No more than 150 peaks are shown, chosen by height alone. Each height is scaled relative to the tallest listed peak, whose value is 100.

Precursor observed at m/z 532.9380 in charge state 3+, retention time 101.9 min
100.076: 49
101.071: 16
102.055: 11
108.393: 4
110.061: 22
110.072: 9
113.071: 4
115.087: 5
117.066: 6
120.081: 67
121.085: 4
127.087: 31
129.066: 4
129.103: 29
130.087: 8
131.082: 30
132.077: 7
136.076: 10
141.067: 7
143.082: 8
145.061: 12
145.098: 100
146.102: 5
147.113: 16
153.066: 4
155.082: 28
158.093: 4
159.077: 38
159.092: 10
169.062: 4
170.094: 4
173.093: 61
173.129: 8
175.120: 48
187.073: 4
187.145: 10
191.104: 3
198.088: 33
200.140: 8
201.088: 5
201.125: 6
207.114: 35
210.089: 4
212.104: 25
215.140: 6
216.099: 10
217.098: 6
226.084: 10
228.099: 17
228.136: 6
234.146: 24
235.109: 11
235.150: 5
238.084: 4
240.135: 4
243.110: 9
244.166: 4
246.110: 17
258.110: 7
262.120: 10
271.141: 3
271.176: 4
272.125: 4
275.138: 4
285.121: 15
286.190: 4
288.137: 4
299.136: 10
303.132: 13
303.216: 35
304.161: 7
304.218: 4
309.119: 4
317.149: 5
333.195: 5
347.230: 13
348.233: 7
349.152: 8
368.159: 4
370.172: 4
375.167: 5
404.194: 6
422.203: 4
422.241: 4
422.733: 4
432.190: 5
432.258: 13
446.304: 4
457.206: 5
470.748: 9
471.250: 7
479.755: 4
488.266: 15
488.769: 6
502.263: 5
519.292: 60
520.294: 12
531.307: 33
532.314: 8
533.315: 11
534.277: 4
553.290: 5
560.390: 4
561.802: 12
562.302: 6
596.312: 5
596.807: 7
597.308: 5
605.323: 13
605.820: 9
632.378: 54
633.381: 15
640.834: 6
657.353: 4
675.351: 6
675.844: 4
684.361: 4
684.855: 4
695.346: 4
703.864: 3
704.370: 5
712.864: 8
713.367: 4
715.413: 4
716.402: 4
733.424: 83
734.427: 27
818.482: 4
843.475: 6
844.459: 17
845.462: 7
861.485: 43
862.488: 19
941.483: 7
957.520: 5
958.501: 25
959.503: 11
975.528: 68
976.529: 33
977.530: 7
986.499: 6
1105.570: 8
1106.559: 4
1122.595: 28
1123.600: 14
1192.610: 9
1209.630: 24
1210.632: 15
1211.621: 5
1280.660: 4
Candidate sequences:
1) ATGSASFNQTLSEKR - 99%
PTMs: none; Precursor error: +1.1 ppm; Matched intensity: 74%; Measured neutral mass: 1595.792 Da
Assignments: 101.071 (immonium Q); 102.055 (immonium E); 117.066 (int. GS-28); 120.081 (immonium F); 121.085 (immonium F isotope); 131.082 (int. TG-28); 141.067 (int. TG-18); 145.061 (int. GS); 145.098 (a2); 146.102 (a2 isotope); 155.082 (b2-18); 158.093 (y1-17); 159.077 (int. TG); 173.093 (b2); 173.129 (int. LS-28); 175.120 (y1); 187.145 (int. TL-28); 198.088 (int. GSA-18); 201.125 (int. LS); 207.114 (int. SF-28); 212.104 (b3-18); 215.140 (int. TL); 216.099 (int. GSA); 217.098 (int. SF-18); 228.099 (int. TGS-18); 235.109 (int. SF); 243.110 (int. NQ); 246.110 (int. TGS); 262.120 (int. FN); 286.190 (y2-17); 299.136 (b4-18); 303.132 (int. GSAS); 303.216 (y2); 304.218 (y2 isotope); 317.149 (b4); 349.152 (int. SFN); 370.172 (b5-18); 422.241 (y7-18^2+); 422.733 (y7-17^2+); 432.258 (y3); 457.206 (b6-18); 479.755 (y8-17^2+); 488.266 (y8^2+); 488.769 (y8^2+ isotope); 502.263 (y4-17); 519.292 (y4); 520.294 (y4 isotope); 553.290 (y9-17^2+); 561.802 (y9^2+); 562.302 (y9^2+ isotope); 596.312 (y10-18^2+); 596.807 (y10-17^2+); 597.308 (y10-17^2+ isotope); 605.323 (y10^2+); 605.820 (y10^2+ isotope); 632.378 (y5); 633.381 (y5 isotope); 640.834 (y11^2+); 675.351 (y12-18^2+); 675.844 (y12-17^2+); 703.864 (y13-18^2+); 704.370 (y13-18^2+ isotope); 712.864 (y13^2+); 713.367 (y13^2+ isotope); 715.413 (y6-18); 716.402 (y6-17); 733.424 (y6); 734.427 (y6 isotope); 843.475 (y7-18); 844.459 (y7-17); 845.462 (y7-17 isotope); 861.485 (y7); 862.488 (y7 isotope); 957.520 (y8-18); 958.501 (y8-17); 959.503 (y8-17 isotope); 975.528 (y8); 976.529 (y8 isotope); 977.530 (y8 2nd isotope); 1105.570 (y9-17); 1122.595 (y9); 1123.600 (y9 isotope); 1192.610 (y10-17); 1209.630 (y10); 1210.632 (y10 isotope); 1280.660 (y11)

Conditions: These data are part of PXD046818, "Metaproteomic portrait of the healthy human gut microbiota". Conditions of this sample: organism: human gut metagenome; material: feces; clinical group: healthy. The sample was digested using trypsin. The fragmentation method was HCD, and the measurements were made on orbitrap.